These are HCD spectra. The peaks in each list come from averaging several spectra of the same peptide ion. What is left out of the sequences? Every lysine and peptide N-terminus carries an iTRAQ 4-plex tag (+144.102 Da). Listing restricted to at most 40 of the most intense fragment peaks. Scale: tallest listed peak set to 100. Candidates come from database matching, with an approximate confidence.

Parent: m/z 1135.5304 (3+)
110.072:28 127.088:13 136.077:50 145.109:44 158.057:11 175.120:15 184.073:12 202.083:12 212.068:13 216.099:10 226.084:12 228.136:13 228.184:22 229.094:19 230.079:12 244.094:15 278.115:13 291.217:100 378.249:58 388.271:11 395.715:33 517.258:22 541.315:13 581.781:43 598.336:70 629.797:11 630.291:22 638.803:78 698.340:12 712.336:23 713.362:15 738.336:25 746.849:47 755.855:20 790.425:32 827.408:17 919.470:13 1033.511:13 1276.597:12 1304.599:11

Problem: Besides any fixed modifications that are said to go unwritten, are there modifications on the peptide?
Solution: No.

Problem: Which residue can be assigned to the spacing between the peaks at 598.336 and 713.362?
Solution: The step is 115.026; aspartate (D) has residue mass 115.027 and matches it.

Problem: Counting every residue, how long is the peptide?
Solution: It has 25 residues.

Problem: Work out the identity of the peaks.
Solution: 291.217 (y1) | 378.249 (y2) | 541.315 (y3) | 598.336 (y4) | 713.362 (y5) | 827.408 (y6) | 1304.599 (y10) | 790.425 (b4) | 395.715 (b4 2+) | 919.470 (b5) | 1033.511 (b6) | 517.258 (b6 2+) | 581.781 (b7 2+) | 1276.597 (b8) | 638.803 (b8 2+) | 712.336 (b9 2+) | 755.855 (b10 2+) | 629.797 (b8-H2O 2+) | 630.291 (b8-NH3 2+) | 746.849 (b10-H2O 2+) | 184.073 (int(NS-H2O)) | 202.083 (int(NS)) | 216.099 (int(EN-CO)) | 226.084 (int(EN-H2O)) | 230.079 (int(ND)) | 244.094 (int(EN)) | 278.115 (int(YN)) | 136.077 (immonium Y) | 145.109 (cleaved tag)

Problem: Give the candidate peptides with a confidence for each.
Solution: EKEDENENFSLYNSISENFNDGYSK
Match confidence: secure, 99%

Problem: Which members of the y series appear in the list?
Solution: y1, y2, y3, y4, y5, y6 and y10.

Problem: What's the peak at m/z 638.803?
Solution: At m/z 638.803 the ion is b8 2+, which denotes the first 8 residues (EKEDENEN), charge 2+.

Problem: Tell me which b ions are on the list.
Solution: b4, b5, b6, b7, b8, b9 and b10.